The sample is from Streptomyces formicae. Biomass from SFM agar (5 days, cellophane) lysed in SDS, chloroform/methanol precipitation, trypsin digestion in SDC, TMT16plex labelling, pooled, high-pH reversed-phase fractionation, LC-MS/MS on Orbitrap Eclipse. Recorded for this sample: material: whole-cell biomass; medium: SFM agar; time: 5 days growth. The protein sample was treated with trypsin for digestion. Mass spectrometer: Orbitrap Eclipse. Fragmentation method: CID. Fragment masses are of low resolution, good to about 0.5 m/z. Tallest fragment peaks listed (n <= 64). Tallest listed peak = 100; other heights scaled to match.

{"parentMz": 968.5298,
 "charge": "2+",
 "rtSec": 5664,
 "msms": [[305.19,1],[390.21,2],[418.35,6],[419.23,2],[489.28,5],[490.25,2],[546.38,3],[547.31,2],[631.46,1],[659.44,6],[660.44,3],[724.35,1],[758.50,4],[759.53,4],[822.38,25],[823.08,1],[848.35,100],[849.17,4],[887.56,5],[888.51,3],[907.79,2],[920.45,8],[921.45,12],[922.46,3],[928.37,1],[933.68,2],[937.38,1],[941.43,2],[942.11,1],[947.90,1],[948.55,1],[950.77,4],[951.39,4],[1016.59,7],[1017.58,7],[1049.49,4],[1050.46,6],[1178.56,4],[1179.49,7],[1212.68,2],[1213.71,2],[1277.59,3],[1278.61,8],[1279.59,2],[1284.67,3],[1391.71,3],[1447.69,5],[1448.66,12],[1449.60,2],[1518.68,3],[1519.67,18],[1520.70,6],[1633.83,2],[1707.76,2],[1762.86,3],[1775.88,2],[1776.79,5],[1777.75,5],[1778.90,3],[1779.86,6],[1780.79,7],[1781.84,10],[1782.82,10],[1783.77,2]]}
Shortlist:
  [+304.2071]-LAGLVEEPVAYWER [very likely]
Modified residues: a TMTpro tag on the N-terminus | Chemical formula: C84[13C]7H139N19[15N]2O25 | Calculated monoisotopic mass: 1935.0427 Da | Error: +1.2 ppm | Share of listed intensity explained: 20% | Backbone bonds with an ion: 9 of 13 | Protein's organism: Streptomyces formicae | Observed mass: 1935.045 Da
Explained peaks:
* 390.21 = a1
* 418.35 = b1
* 419.23 = b1 iso1
* 489.28 = b2
* 490.25 = y3
* 546.38 = b3
* 659.44 = b4
* 660.44 = b4 iso1
* 724.35 = y5
* 758.50 = b5
* 887.56 = b6
* 888.51 = b6 iso1
* 920.45 = y7
* 1016.59 = b7
* 1049.49 = y8
* 1178.56 = y9
* 1212.68 = b9
* 1277.59 = y10
* 1447.69 = y12
* 1518.68 = y13